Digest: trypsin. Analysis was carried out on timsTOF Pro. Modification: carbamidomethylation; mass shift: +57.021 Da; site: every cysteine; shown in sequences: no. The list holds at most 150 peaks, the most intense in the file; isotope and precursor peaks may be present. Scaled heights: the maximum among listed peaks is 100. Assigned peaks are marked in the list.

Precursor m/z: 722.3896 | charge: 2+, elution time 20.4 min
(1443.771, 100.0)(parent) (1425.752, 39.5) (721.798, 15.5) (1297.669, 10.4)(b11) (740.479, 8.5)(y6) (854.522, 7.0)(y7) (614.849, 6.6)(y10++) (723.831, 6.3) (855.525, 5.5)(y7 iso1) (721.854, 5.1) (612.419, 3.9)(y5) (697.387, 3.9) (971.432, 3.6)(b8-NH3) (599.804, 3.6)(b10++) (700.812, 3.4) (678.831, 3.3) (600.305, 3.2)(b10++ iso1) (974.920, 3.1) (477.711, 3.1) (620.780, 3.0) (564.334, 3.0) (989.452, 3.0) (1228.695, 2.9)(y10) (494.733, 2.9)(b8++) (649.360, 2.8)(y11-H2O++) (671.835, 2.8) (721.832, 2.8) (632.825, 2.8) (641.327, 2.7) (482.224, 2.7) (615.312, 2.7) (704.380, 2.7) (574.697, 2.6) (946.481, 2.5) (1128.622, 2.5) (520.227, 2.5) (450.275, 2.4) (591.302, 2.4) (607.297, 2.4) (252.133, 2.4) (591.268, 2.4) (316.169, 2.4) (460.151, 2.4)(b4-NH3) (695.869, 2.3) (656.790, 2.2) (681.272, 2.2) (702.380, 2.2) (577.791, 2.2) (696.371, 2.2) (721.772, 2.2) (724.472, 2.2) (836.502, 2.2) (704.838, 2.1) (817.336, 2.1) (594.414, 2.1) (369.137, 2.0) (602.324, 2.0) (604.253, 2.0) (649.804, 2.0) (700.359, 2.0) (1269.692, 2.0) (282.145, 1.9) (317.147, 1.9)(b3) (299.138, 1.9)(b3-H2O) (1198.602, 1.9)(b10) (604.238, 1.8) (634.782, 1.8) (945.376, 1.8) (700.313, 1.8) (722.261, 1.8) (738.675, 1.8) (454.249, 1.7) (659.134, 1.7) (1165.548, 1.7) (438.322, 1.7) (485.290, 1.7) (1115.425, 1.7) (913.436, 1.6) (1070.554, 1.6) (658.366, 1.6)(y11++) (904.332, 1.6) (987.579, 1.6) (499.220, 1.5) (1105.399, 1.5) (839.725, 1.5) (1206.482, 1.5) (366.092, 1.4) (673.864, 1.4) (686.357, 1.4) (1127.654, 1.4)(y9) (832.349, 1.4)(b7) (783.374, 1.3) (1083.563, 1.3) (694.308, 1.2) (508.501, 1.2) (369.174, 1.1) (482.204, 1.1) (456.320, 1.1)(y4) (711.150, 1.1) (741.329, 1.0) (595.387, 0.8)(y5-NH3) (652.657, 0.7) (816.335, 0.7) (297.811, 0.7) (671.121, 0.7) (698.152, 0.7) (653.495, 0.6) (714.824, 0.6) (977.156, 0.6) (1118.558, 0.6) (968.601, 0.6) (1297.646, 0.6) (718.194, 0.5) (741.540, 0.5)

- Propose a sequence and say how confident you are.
  QSTCINQRPLVK [99%]

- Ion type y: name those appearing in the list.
  y4, y5, y6, y7, y9, y10 and y11.

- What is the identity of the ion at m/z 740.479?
  m/z 740.479 corresponds to y6, i.e. the last 6 residues (QRPLVK), charge 1+.